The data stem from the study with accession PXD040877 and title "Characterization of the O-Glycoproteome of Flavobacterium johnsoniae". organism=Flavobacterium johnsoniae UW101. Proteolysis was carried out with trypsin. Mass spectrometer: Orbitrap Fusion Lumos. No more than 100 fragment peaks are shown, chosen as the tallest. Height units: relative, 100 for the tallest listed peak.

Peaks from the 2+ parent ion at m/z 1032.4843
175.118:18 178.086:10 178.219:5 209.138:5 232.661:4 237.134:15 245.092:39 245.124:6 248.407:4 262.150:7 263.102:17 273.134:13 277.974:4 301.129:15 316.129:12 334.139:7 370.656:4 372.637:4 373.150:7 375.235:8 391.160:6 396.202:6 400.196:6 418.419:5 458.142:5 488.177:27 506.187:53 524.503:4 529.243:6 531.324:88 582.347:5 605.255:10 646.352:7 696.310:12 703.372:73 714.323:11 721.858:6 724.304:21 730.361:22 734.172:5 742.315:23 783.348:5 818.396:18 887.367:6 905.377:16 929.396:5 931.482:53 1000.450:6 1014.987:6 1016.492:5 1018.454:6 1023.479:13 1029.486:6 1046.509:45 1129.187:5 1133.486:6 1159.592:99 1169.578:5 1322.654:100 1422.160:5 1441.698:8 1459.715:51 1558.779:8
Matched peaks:
m/z 175.118: y1
m/z 262.150: y2
m/z 375.235: y3
m/z 531.324: y5
m/z 646.352: y6
m/z 703.372: y7
m/z 818.396: y8
m/z 931.482: y9
m/z 1046.509: y10
m/z 1159.592: y11
m/z 1322.654: y12
m/z 1459.715: y13
m/z 730.361: y13 2+
m/z 1558.779: y14
m/z 263.102: b2
m/z 334.139: b3
m/z 391.160: b4
m/z 506.187: b5
m/z 605.255: b6
m/z 742.315: b7
m/z 905.377: b8
m/z 1018.454: b9
m/z 1133.486: b10
m/z 245.124: y2-NH3
m/z 1029.486: y10-NH3
m/z 1441.698: y13-H2O
m/z 245.092: b2-H2O
m/z 316.129: b3-H2O
m/z 373.150: b4-H2O
m/z 488.177: b5-H2O
m/z 724.304: b7-H2O
m/z 887.367: b8-H2O
m/z 1000.450: b9-H2O
m/z 178.086: a1
m/z 714.323: a7
m/z 1023.479: p-H2O 2+
m/z 209.138: int. VH-CO
m/z 237.134: int. VH
m/z 273.134: int. HY-CO
m/z 301.129: int. HY
m/z 400.196: int. VHY
m/z 529.243: int. HYLD
Top candidate: [Acetyl]-YGAGDVHYLDLDGDGVISR - 85%
Cleavages seen: 16 of 18
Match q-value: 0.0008
Protein match: SusC-like TonB-dependent receptor (Fjoh_4814, A5FAF5)
Protein positions: 888-906
Organism: Flavobacterium johnsoniae
Residues whose order the peaks leave open: Y1-G2, G15-V16